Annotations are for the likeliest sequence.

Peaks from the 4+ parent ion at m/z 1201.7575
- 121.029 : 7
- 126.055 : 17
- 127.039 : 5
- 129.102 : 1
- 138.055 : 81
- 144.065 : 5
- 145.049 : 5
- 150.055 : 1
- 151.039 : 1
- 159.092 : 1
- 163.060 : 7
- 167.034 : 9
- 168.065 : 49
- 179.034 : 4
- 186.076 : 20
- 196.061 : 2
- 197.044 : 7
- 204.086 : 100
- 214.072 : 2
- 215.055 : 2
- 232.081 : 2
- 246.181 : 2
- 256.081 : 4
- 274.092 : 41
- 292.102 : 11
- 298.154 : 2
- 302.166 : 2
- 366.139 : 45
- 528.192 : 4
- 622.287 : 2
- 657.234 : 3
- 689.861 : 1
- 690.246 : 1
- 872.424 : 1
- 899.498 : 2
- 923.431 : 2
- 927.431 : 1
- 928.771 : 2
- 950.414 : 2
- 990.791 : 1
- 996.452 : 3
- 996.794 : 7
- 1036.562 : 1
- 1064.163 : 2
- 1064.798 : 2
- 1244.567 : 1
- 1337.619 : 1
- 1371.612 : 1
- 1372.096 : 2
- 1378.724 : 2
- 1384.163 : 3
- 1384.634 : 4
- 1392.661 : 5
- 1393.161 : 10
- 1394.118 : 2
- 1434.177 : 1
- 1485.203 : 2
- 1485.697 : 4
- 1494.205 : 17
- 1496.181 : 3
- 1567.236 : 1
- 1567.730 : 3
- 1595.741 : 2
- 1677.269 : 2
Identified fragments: 246.181 -> y2, 622.287 -> y5, 927.431 -> y8, 899.498 -> b8, 1036.562 -> b9, 1378.724 -> b12, 689.861 -> b12++, 872.424 -> b15++, 129.102 -> y1-H2O, 298.154 -> b2-NH3, 138.055 -> ox HexNAc fragment, 144.065 -> ox HexNAc fragment, 168.065 -> ox HexNAc-2H2O, 186.076 -> ox HexNAc-H2O, 204.086 -> ox HexNAc, 274.092 -> ox NeuAc-H2O, 292.102 -> ox NeuAc, 366.139 -> ox HexHexNAc, 528.192 -> ox Hex2HexNAc, 657.234 -> ox HexHexNAcNeuAc, 928.771 -> Y0+++, 996.452 -> Y1+++, 1064.163 -> Y2+++, 1392.661 -> Y0++, 1494.205 -> Y1++, 1567.236 -> Y1+Fuc++, 1595.741 -> Y2++, 159.092 -> Imm-W, 996.794 -> Y1+++ 13C, 1393.161 -> Y0++ 13C, 1567.730 -> Y1+Fuc++ 13C
Call: WKDGSIVIHNLDYSDN[Glycan:HexNAc3Hex6Fuc1NeuAc1]GTFTC[Carbamidomethyl]DVK via the M+1 peak
How sure: fairly high, 90%
Mods: an N-glycan of composition HexNAc3Hex6Fuc1NeuAc1 on N16 and carbamidomethylation on C21
Elemental formula: C199H308N36O98S
Share of listed intensity explained: 79%
Cleavages seen: 7 of 23
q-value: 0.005
Organism: Mus musculus

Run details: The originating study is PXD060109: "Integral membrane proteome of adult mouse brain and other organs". Organism(s): Mus musculus. Sample conditions: genotype: wild type; material: skeletal muscle; extract: integral membrane fraction (carbonate-extracted); time: adult. Protease used: trypsin.